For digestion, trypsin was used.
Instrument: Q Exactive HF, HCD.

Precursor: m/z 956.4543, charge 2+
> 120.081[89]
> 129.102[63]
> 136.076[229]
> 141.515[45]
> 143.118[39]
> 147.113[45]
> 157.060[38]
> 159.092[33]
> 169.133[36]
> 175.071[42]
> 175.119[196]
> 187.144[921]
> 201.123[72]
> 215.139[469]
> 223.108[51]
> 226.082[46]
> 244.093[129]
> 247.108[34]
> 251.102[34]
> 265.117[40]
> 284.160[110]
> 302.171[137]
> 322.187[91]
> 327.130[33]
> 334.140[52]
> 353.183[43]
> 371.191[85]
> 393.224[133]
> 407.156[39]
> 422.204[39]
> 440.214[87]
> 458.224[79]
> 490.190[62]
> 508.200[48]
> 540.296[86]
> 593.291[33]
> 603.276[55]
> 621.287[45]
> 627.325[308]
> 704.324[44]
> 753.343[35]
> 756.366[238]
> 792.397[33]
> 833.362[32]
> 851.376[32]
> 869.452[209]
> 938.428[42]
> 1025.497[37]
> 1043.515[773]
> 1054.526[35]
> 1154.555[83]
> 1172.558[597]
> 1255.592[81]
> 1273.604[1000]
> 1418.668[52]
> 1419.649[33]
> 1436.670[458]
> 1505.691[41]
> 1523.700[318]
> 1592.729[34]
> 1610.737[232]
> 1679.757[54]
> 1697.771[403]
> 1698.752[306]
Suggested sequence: TLSSSYTESSLESFAFR
Match confidence: 0.99
Calculated mass: 1910.8898 Da; Share of listed intensity explained: 85%; Bonds covered: 14 of 16; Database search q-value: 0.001; Observed mass: 1910.894 Da; Order not shown by the fragments: T1-L2
Peak assignments:
mz,ion
175.12,y1
322.19,y2
393.22,y3
540.30,y4
627.33,y5
756.37,y6
869.45,y7
1043.52,y9
1172.56,y10
1273.60,y11
1436.67,y12
1523.70,y13
1610.74,y14
1697.77,y15
215.14,b2
302.17,b3
1025.50,y9-18
1154.56,y10-18
1255.59,y11-18
1418.67,y12-18
1419.65,y12-17
1505.69,y13-18
753.34,y13-18^2
1592.73,y14-18
1679.76,y15-18
284.16,b3-18
371.19,b4-18
458.22,b5-18
621.29,b6-18
851.38,b8-18
187.14,a2
157.06,int SS-18
175.07,int SS
201.12,int LS
223.11,int SY-28
247.11,int YT-18
251.10,int SY
265.12,int YT
120.08,imm. F
136.08,imm. Y